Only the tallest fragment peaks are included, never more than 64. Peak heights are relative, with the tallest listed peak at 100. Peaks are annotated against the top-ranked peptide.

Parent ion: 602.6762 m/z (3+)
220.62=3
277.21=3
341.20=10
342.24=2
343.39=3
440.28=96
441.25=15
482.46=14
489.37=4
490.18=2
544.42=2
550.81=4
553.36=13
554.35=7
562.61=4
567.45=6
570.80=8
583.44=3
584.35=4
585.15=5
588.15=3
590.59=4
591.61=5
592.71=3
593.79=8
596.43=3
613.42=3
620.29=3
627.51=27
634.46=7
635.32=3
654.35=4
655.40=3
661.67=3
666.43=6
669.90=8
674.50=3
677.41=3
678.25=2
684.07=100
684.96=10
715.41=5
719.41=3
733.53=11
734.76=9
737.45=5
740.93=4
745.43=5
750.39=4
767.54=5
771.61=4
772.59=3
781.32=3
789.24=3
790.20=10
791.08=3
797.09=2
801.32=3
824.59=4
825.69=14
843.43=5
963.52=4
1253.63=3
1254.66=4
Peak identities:
440.28	b3
441.25	b3 M+1
634.46	y10^2+
684.07	y11^2+
750.39	b6-NH3
767.54	b6
Top candidate: WRPVVEKLLLM(+15.99)SYR
Probability: 90%
Calculated monoisotopic mass: 1805.0022 Da
Mass error: +2.5 ppm
Intensity explained: 42%
Bond coverage: 3 of 13
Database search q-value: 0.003
Protein match: tRNA (32-2'-O)-methyltransferase regulator THADA (THADA, Q6YHU6)
Neutral mass: 1805.007 Da
Termini: one end was not made by the enzyme

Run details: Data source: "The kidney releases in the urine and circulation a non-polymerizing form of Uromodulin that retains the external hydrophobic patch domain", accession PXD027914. Taxonomy: Homo sapiens. Conditions of this sample: method: Orbitrap Fusion Lumos, trypsin digest, CID. The protease used was trypsin. Tandem mass spectra were obtained by CID. Expect fragment mass errors of up to 0.5 m/z.